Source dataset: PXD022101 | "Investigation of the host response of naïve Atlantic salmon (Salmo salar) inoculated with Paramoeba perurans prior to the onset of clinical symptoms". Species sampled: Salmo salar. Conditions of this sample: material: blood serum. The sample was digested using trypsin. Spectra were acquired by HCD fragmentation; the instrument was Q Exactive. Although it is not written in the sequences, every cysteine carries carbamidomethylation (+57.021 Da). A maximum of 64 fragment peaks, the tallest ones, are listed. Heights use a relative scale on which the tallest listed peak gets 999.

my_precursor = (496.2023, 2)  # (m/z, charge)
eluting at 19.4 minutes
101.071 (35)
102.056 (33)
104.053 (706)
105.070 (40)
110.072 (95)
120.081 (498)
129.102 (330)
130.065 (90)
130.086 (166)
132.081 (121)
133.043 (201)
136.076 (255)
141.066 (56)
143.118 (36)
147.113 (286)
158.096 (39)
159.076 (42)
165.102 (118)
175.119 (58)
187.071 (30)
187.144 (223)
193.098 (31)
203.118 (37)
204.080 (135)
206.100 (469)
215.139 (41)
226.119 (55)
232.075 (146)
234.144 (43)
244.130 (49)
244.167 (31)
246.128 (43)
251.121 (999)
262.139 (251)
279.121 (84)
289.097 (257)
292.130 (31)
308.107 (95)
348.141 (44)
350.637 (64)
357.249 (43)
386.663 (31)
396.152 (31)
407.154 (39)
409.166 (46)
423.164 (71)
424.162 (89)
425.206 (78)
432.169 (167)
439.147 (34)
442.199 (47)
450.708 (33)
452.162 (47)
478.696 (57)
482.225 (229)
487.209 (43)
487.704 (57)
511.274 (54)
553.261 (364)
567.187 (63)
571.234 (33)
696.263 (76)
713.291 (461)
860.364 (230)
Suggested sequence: MFCAGYDK 99%
Matched intensity: 68%
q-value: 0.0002
Source protein: coagulation factor Xa (f10, A0A1S3MXE9)
Taxon: Salmo salar
Measured neutral mass: 990.390 Da
Order not shown by the fragments: none
Peak assignments: {"immonium M": 104.053, "immonium F": 120.081, "y1-H2O+": 129.102, "y1-NH3+": 130.086, "immonium C(cam)": 133.043, "immonium Y": 136.076, "y1+": 147.113, "int(CA-CO)": 204.080, "int(CA)": 232.075, "y2-H2O+": 244.130, "a2+": 251.121, "y2+": 262.139, "int(CAG)": 289.097, "int(AGY)": 292.130, "int(FC)": 308.107, "y6-H2O++": 348.141, "int(AGYD)": 407.154, "y3+": 425.206, "b3+": 439.147, "int(CAGY)": 452.162, "y4+": 482.225, "y5+": 553.261, "y6-NH3+": 696.263, "y6+": 713.291, "y7+": 860.364}